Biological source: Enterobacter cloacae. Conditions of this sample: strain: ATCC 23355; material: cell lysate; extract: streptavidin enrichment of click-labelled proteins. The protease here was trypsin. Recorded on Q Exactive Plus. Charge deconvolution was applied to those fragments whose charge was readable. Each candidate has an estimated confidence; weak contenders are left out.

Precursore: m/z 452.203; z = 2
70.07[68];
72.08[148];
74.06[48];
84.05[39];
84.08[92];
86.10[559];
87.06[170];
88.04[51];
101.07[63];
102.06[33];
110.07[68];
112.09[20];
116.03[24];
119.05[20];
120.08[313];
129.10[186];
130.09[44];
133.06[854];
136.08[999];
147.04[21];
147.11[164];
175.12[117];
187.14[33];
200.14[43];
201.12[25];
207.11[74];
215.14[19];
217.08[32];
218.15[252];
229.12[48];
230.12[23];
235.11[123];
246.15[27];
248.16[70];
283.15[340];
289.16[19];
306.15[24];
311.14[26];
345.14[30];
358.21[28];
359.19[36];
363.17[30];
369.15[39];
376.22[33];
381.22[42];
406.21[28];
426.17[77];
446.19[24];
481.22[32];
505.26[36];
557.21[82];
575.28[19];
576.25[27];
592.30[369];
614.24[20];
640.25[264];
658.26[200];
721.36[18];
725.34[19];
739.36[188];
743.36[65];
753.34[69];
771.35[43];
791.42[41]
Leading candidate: SGSHGMTLN - secure
Modified residues: none
Calculated mass: 902.3916 Da
Matched intensity: 37%
Backbone bonds with an ion: 5 of 8
Precursor neutral mass: 902.391 Da
Peptide ends: one end was not made by the enzyme
Residues whose order the peaks leave open: S1-H4
Peak assignments:
| m/z | ion |
|---|---|
| 133.06 | y1 |
| 246.15 | y2 |
| 369.15 | b4 |
| 426.17 | b5 |
| 557.21 | b6 |
| 658.26 | b7 |
| 771.35 | b8 |
| 116.03 | y1-NH3 |
| 229.12 | y2-NH3 |
| 640.25 | b7-H2O |
| 753.34 | b8-H2O |
| 743.36 | a8 |
| 74.06 | T immonium |
| 86.10 | L/I immonium |
| 87.06 | N immonium |
| 110.07 | H immonium |